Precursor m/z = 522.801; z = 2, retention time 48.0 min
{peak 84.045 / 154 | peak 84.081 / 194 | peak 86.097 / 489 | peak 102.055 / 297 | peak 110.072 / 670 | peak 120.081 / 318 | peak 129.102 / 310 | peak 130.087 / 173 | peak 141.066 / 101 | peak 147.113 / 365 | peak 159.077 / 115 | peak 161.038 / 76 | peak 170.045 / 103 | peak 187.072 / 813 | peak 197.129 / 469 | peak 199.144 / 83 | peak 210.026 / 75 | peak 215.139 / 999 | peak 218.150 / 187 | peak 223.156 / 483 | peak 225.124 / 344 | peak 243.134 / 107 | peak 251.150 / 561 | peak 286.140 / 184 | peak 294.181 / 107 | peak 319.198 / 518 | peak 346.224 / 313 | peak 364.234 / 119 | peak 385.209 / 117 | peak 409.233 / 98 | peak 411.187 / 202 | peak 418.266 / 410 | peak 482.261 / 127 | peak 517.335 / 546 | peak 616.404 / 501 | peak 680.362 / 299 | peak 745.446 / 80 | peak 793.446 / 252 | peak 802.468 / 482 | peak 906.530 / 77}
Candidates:
  ELGEVVVTAK (near certain)
Modified residues: none | Monoisotopic mass: 1043.5863 Da | Matched intensity: 64% | Backbone bonds with an ion: 8 of 9 | Protein: OmpA-related protein (PBR_2166, D8DWT8) | Order taken from the database: E1-L2
Fragment ions:
| m/z | ion |
|---|---|
| 84.05 | Imm-E-H2O |
| 84.08 | Imm-K-NH3 |
| 86.10 | Imm-L/I |
| 102.06 | a1 |
| 129.10 | y1-H2O |
| 130.09 | y1-NH3 |
| 147.11 | y1 |
| 159.08 | int GE-CO |
| 187.07 | int GE |
| 199.14 | int VV |
| 215.14 | a2 |
| 218.15 | y2 |
| 225.12 | b2-H2O |
| 243.13 | b2 |
| 286.14 | int GEV |
| 319.20 | y3 |
| 385.21 | int GEVV |
| 411.19 | b4-H2O |
| 418.27 | y4 |
| 517.34 | y5 |
| 616.40 | y6 |
| 745.45 | y7 |
| 802.47 | y8 |

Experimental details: This sample is of Segatella baroniae B14 origin. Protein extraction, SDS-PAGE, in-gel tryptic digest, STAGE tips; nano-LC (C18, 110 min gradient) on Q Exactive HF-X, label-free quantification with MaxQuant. The sample: strain: B14; material: cells; medium: M2-B. Protein cleavage by trypsin. Precursor fragmentation: HCD.